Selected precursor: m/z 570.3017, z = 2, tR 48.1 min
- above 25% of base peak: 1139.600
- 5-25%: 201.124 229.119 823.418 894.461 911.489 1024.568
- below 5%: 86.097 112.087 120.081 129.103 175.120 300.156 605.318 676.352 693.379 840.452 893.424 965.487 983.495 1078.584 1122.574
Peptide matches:
#1 DIAFAYQRR (prob. 0.99)
PTMs: none; Formula: C51H78N16O14; Explained intensity: 95%; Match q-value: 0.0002; From protein: Annexin A2 (ANXA2, P07355); Neutral mass: 1138.589 Da; Residues the ladder does not order: A5-R8
Interpreted peaks:
m/z 86.097: immonium L/I
m/z 112.087: immonium R-NH3
m/z 120.081: immonium F
m/z 175.120: y1
m/z 201.124: a2
m/z 229.119: b2
m/z 300.156: b3
m/z 605.318: y4-NH3
m/z 676.352: y5-NH3
m/z 693.379: y5
m/z 823.418: y6-NH3
m/z 840.452: y6
m/z 894.461: y7-NH3
m/z 911.489: y7
m/z 965.487: b8
m/z 1024.568: y8
m/z 1139.600: parent

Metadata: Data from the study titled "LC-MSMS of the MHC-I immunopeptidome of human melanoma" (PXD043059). Organism: Homo sapiens. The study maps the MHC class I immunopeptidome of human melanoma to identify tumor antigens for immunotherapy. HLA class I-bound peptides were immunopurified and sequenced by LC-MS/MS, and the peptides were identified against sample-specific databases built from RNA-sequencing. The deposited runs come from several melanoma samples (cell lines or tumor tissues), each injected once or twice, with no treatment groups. Recorded for this sample: extract: MHC class I immunoprecipitated peptides. These peptides were analyzed without prior protease digestion. Instrument of acquisition: orbitrap.